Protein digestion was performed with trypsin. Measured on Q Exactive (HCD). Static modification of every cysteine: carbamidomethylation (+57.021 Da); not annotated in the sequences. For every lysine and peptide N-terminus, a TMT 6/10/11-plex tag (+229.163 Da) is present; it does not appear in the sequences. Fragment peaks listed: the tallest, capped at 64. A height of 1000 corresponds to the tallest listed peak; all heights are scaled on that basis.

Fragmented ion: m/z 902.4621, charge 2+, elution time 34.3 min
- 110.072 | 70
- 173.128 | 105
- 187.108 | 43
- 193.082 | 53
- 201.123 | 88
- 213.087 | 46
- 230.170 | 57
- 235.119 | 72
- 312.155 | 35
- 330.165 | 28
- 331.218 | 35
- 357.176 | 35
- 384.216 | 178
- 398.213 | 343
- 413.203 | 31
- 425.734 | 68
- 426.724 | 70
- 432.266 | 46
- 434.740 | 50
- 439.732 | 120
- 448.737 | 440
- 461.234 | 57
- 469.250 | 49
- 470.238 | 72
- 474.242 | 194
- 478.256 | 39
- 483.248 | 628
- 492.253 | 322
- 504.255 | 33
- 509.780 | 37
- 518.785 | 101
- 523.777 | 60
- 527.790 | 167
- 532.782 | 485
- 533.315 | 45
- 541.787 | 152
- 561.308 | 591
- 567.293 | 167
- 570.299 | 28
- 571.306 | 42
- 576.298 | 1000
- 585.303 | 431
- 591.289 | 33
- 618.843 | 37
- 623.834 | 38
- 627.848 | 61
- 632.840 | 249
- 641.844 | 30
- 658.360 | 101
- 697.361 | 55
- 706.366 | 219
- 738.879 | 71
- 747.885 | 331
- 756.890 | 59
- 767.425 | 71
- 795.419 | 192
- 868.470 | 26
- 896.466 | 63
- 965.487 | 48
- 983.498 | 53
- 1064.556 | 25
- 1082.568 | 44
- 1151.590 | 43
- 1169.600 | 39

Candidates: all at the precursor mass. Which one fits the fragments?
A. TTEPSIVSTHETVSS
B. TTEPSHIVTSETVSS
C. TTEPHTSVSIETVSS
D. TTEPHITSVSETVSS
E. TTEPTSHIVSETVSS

Select C (TTEPHTSVSIETVSS). Number of matched b and y ions: 8 for A, 8 for B, 16 for C, 9 for D and 10 for E.

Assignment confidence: very high, 99%
Labelled peaks: Imm-H 110.072; int(SI-CO) 173.128; int(SV) 187.108; y2 193.082; int(SI) 201.123; cleaved tag 230.170; int(PH) 235.119; int(SIE-H2O) 312.155; int(SIE) 330.165; b1 331.218; b2 432.266; b7-H2O^2 483.248; b7^2 492.253; b8-H2O^2 532.782; a3 533.315; b8^2 541.787; b3 561.308; b9-H2O^2 576.298; b9^2 585.303; b10-H2O^2 632.840; b10^2 641.844; b4 658.360; b11-H2O^2 697.361; b11^2 706.366; b12-H2O^2 747.885; b12^2 756.890; a5 767.425; b5 795.419; a6 868.470; b6 896.466; b7-H2O 965.487; b7 983.498; b8-H2O 1064.556; b8 1082.568; b9-H2O 1151.590; b9 1169.600